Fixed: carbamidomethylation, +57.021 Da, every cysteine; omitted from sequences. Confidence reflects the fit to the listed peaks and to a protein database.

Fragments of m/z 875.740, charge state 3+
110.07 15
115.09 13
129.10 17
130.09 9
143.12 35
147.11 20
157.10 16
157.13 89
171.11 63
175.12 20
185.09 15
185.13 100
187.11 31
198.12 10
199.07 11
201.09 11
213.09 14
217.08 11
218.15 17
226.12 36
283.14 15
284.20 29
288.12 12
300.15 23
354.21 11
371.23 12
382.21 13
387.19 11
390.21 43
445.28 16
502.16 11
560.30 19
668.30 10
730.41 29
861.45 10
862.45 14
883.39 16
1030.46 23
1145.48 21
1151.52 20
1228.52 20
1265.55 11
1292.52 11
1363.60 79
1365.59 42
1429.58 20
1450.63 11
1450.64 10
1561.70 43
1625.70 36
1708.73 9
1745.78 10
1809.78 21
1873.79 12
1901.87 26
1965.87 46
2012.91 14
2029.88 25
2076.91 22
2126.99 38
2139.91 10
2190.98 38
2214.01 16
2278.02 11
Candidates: {"AIVSPQGVTM[+15.9949]PVHM[+15.9949]DFSQYDSQR": "confident, 99%"}
Elemental formula: C112H173N31O38S2; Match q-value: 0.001; Organism: Spodoptera frugiperda; Precursor neutral mass: 2624.198 Da
Peaks accounted for: 110.07 = imm(H) | 157.13 = a2 | 175.12 = y1 | 185.13 = b2 | 283.14 = internal PQG | 284.20 = b3 | 371.23 = b4 | 382.21 = internal PQGV | 390.21 = y3 | 668.30 = y5 | 883.39 = y7 | 1030.46 = y8 | 1145.48 = y9 | 1228.52 = y10-CH4SO | 1292.52 = y10 | 1365.59 = y11-CH4SO | 1429.58 = y11 | 1561.70 = y13-CH4SO | 1625.70 = y13 | 1708.73 = y14-CH4SO | 1809.78 = y15-CH4SO | 1873.79 = y15 | 1965.87 = y17-CH4SO | 2029.88 = y17 | 2139.91 = y18-H2O | 2190.98 = y19-CH4SO | 2278.02 = y20-CH4SO

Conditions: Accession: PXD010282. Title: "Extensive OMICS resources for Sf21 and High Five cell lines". The study's record names Spodoptera frugiperda and Trichoplusia ni. Conditions of this sample: strain: Sf21; material: cells; extract: tryptic peptides, high pH reversed-phase prefractionated; method: MaxQuant Andromeda peak list, HCD FTMS. Protease used: trypsin. Peaks come from MaxQuant's processed lists, in which most multiply charged fragments are given as 1+.